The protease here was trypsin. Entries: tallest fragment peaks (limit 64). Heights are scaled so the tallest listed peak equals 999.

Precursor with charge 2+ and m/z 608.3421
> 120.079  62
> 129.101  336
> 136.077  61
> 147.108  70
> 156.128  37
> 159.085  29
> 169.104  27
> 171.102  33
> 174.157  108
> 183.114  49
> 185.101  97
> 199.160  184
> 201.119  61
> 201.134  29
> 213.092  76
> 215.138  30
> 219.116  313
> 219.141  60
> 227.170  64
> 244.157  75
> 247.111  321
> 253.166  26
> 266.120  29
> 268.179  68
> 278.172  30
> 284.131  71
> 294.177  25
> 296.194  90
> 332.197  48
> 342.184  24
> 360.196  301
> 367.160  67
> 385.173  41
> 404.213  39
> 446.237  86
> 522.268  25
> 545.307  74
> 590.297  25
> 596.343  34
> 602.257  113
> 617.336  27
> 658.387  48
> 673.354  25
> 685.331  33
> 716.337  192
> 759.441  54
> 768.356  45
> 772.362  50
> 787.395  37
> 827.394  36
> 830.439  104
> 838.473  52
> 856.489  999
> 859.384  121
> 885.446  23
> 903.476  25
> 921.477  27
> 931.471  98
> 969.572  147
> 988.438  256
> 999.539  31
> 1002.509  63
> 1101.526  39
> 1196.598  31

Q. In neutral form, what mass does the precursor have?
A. 1214.670 Da, obtained as 2 × (m/z − 1.00728).

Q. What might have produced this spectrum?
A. M[+15.9949]VIPTIVNAGGK - 99%

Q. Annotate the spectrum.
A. {"332.197": "y4+", "446.237": "y5+ +N", "545.307": "y6+ +V", "658.387": "y7+ +I", "759.441": "y8+ +T", "856.489": "y9+ +P", "969.572": "y10+ +I", "247.111": "b2+ +M[+15.9949]V", "360.196": "b3+ +I", "129.101": "y1-H2O+", "838.473": "y9-H2O+", "183.114": "b2-CH4SO+", "342.184": "b3-H2O+", "219.116": "a2+", "215.138": "internal-TI", "596.343": "internal-PTIVNA"}

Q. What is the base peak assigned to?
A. m/z 856.489 is identified as y9+, representing the last 9 residues (PTIVNAGGK), charge 1+.

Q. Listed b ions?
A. b2 and b3.

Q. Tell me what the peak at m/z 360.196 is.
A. mz=360.196; ion=b3+; description=the first 3 residues (MVI), charge 1+